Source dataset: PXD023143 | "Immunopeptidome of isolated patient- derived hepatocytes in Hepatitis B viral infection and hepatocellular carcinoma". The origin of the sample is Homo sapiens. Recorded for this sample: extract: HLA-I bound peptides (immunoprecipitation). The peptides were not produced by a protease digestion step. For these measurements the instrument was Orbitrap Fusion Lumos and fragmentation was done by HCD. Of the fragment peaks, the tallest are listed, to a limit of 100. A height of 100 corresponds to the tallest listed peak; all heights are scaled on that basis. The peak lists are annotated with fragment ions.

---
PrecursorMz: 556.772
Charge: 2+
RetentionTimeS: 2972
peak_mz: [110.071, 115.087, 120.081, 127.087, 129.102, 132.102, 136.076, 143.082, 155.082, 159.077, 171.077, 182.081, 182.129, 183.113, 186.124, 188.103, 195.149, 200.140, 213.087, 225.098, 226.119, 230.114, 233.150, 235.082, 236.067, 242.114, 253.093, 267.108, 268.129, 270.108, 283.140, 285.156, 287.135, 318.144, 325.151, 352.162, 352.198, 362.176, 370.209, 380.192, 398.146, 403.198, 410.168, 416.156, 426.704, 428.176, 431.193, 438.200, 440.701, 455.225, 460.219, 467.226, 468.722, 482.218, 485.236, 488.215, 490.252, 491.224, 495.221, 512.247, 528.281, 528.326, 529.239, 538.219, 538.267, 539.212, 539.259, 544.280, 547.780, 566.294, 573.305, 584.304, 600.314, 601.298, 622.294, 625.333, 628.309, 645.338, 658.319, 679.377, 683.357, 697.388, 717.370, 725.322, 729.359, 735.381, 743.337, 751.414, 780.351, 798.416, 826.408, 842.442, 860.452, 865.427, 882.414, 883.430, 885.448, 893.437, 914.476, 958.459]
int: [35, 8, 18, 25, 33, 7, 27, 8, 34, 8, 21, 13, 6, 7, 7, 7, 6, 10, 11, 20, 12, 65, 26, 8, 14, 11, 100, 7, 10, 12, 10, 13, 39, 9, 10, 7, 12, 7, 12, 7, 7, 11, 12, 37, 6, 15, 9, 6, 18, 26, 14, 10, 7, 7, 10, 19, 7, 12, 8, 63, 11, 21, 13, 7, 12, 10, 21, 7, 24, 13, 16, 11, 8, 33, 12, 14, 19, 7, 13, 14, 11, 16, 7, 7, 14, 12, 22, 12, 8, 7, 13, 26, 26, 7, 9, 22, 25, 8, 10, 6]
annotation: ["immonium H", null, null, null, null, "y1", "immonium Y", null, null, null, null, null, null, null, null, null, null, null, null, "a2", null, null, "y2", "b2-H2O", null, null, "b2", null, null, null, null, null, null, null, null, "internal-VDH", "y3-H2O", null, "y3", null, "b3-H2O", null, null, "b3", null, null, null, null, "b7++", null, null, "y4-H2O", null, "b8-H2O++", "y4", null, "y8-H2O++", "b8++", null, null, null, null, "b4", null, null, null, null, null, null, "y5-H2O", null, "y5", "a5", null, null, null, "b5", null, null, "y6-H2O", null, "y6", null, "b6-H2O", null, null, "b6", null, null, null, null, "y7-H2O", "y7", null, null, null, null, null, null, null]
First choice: DHYLVDHTL
ID confidence: firm
Elemental formula: C50H73N13O16; Theoretical neutral mass: 1111.5298 Da; Matched intensity: 34%; Bond coverage: 7 of 8; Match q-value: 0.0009; Species: Homo sapiens